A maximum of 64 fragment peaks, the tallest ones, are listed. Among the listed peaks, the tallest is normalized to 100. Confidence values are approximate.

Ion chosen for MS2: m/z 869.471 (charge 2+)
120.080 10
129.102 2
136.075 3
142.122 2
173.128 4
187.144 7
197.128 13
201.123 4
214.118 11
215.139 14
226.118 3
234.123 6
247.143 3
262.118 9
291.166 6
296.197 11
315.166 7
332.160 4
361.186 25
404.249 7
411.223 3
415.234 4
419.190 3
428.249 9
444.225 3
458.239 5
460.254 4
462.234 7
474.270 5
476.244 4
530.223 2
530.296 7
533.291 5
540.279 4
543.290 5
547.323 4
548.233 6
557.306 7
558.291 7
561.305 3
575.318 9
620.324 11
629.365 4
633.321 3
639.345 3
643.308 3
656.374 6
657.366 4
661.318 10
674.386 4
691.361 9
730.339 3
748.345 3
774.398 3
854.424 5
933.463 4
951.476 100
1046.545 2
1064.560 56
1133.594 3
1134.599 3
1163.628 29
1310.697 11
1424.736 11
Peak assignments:
* 291.166 = y3 +SGK
* 404.249 = y4 +L
* 533.291 = y5 +E
* 620.324 = y6 +S
* 691.361 = y7 +A
* 854.424 = y8 +Y
* 951.476 = y9 +P
* 476.244 = y9^2
* 1064.560 = y10 +L
* 1163.628 = y11 +V
* 1310.697 = y12 +F
* 1424.736 = y13 +N
* 215.139 = b2 +LT
* 428.249 = b4 +VN
* 575.318 = b5 +F
* 674.386 = b6 +V
* 129.102 = y1-H2O
* 933.463 = y9-H2O
* 1046.545 = y10-H2O
* 197.128 = b2-H2O
* 296.197 = b3-H2O
* 411.223 = b4-NH3
* 557.306 = b5-H2O
* 558.291 = b5-NH3
* 656.374 = b6-H2O
* 657.366 = b6-NH3
* 187.144 = a2
* 547.323 = a5
* 173.128 = TV-CO internal
* 201.123 = TV internal
* 214.118 = VN internal
* 234.123 = NF-CO internal
* 247.143 = FV internal
* 262.118 = NF internal
* 315.166 = TVN internal
* 332.160 = PYA internal
* 361.186 = VNF internal
* 419.190 = PYAS internal
* 460.254 = VNFV internal
* 462.234 = TVNF internal
* 474.270 = NFVL internal
* 548.233 = PYASE internal
* 661.318 = PYASEL internal
* 120.080 = imm. F
* 136.075 = imm. Y
Assignment: LTVNFVLPYASELSGK
Assignment confidence: 0.99
Runners-up: n/a
Formula: C81H128N18O24
Monoisotopic mass: 1736.9349 Da
Explained intensity: 88%
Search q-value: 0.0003
Precursor neutral mass: 1736.927 Da
Order taken from the database: L1-T2, S14-K16

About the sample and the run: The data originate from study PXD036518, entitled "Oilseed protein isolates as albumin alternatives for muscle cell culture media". The study tests bulk oilseed protein isolates from rapeseed, cottonseed and soybean as cheap replacements for recombinant albumin in serum-free media for bovine muscle stem cells. The isolates were characterized by shotgun proteomics to relate their protein composition to their function in culture. Sample details: organism: Brassica napus; material: rapeseed protein isolate; extract: alkaline extraction, acid precipitation, soluble at pH 7.2, ultrafiltration 3 kDa. The protein sample was treated with trypsin for digestion. MS instrument: Orbitrap Exploris 480 | fragmentation: HCD.